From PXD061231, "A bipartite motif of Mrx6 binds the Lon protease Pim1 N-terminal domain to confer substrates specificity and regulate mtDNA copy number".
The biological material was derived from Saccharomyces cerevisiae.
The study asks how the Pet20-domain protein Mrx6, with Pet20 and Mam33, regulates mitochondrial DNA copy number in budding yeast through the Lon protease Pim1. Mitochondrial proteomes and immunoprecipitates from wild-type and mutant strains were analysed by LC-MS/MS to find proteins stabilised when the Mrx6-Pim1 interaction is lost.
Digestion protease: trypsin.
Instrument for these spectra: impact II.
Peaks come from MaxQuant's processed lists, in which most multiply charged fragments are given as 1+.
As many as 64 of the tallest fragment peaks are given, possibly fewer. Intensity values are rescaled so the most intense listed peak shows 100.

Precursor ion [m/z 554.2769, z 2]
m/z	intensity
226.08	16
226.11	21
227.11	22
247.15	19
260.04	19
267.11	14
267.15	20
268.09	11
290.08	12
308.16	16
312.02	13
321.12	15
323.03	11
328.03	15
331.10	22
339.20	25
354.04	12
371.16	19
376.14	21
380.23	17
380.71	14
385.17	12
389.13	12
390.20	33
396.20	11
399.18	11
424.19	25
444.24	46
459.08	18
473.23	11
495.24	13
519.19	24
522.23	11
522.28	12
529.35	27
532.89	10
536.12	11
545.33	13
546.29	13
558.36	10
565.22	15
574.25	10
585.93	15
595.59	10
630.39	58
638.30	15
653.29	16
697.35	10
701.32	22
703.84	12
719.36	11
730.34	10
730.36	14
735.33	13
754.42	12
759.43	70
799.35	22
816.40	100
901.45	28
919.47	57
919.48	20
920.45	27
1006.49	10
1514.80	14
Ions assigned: 529.35 y4, 630.39 y5 +T, 759.43 y6 +E, 919.47 y7 +C[Carbamidomethyl], 901.45 y7-H2O, 331.10 b3-H2O, 321.12 a3, 519.19 int(C[Carbamidomethyl]ETQ)
Best hit: STC[Carbamidomethyl]ETQILR 98%
PTMs: carbamidomethylation on C3
Calculated mass: 1106.5390 Da
Error: +0.2 ppm
Species: Saccharomyces cerevisiae
Order taken from the database: S1-T2, Q6-R9